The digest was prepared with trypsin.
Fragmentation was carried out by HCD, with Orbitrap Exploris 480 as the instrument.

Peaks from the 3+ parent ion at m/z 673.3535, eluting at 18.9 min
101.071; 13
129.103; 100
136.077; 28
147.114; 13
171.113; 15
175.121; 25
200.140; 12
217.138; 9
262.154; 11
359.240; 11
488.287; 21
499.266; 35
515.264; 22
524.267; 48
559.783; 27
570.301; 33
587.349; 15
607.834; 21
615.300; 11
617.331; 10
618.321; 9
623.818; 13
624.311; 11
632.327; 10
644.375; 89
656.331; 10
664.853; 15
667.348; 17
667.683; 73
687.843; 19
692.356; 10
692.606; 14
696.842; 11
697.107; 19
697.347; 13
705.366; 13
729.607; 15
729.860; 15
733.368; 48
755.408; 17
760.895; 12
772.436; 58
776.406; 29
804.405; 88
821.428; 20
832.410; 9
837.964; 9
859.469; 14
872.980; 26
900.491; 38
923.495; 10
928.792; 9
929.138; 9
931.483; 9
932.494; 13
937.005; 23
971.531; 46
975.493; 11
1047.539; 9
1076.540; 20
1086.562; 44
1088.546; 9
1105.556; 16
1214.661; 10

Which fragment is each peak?
175.121 → y1+
359.240 → y3+
488.287 → y4+
587.349 → y5+
644.375 → y6+
772.436 → y7+
900.491 → y8+
971.531 → y9+
1086.562 → y10+
1214.661 → y11+
607.834 → y11++
931.483 → y18++
499.266 → b5+
570.301 → b6+
733.368 → b7+
804.405 → b8+
932.494 → b9+
1047.539 → b10+
524.267 → b10++
559.783 → b11++
623.818 → b12++
687.843 → b13++
755.408 → y7-NH3+
515.264 → b10-H2O++
615.300 → b12-NH3++
776.406 → a8+
667.348 → parent-H2O+++
667.683 → parent-NH3+++
200.140 → int. AK
101.071 → imm Q
136.077 → imm Y

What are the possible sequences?
RVGADAYAKDAQQGVELAR (confidence 99%)

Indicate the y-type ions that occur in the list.
y1, y3, y4, y5, y6, y7, y8, y9, y10, y11 and y18.

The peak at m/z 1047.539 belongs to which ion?
At m/z 1047.539 the ion is b10+, which denotes the first 10 residues (RVGADAYAKD), charge 1+.

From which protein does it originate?
Cobalamin (Vitamin B12)-binding domain protein (DEACI_1424, A0A8S0WX69), residues 187 to 205.